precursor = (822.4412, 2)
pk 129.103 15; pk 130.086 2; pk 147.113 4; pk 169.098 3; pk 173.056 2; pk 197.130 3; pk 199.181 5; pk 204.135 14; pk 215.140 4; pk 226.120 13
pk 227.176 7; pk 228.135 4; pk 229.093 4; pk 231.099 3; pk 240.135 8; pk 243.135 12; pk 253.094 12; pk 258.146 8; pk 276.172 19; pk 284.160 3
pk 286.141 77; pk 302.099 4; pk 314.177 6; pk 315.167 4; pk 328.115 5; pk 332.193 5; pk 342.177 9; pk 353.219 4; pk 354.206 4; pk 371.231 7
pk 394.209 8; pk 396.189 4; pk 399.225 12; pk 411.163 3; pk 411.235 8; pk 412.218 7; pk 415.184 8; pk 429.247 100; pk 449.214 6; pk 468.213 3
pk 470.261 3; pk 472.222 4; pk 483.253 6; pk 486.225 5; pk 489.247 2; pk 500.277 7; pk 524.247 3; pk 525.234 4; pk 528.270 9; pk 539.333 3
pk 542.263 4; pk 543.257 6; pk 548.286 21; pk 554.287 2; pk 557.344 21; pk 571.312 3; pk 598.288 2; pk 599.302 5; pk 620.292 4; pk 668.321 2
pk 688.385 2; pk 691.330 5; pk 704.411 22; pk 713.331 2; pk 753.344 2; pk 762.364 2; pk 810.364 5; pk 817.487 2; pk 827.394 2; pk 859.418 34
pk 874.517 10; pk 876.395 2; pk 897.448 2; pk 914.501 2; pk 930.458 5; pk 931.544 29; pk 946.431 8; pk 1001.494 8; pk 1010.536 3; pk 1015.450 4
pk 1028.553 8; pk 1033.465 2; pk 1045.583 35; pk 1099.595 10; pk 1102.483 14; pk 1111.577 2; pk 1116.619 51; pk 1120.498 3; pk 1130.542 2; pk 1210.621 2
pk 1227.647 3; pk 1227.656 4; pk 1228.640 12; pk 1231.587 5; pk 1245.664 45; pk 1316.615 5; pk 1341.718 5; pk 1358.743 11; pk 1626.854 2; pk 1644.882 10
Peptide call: GDLLEANGGIFKPQGK (confident, 99%)
Mods: none
Chemical formula: C73H118N20O23
Theoretical neutral mass: 1642.8679 Da
Precursor error: -0.0 ppm
Bonds covered: 14 of 15
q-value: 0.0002
Protein match: Malate dehydrogenase (mdh1, A0ABY3Z0G5)
Location: 100-115
Taxon: Streptomyces rimosus
Neutral mass: 1642.868 Da
Peak annotations: 429.247 y4, 286.141 b3, 1116.619 y11, 1245.664 y12, 1045.583 y10, 931.544 y9, 704.411 y6, 557.344 y5, 276.172 internal FK, 129.103 y1-H2O, 204.135 y2, 226.120 internal PQ, 399.225 b4, 243.135 internal LE, 1228.640 y12-NH3, 1358.743 y13, 1099.595 y11-NH3, 874.517 y8, 528.270 b5, 342.177 internal NGGI, 258.146 a3, 411.235 y4-H2O, 1028.553 y10-NH3, 500.277 a5, 371.231 a4, 227.176 internal LL, 412.218 y4-NH3, 599.302 b6, 199.181 internal LL-CO, 332.193 y3, 1341.718 y13-NH3, 810.364 b9-NH3, 229.093 internal NGG, 315.167 y3-NH3, 228.135 internal GGI, 147.113 y1, 215.140 internal LE-CO, 1227.647 y12-H2O, 571.312 a6, 173.056 b2, 817.487 y7, 130.086 y1-NH3, 827.394 b9, 753.344 b8-NH3

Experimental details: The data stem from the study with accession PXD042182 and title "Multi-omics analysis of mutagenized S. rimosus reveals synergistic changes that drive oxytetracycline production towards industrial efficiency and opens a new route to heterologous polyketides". The sample material stems from Streptomyces rimosus subsp. rimosus. Sample details: material: cells. Protein cleavage by trypsin. MS used: Q Exactive HF. Note that fragments of known charge are reported as if singly charged.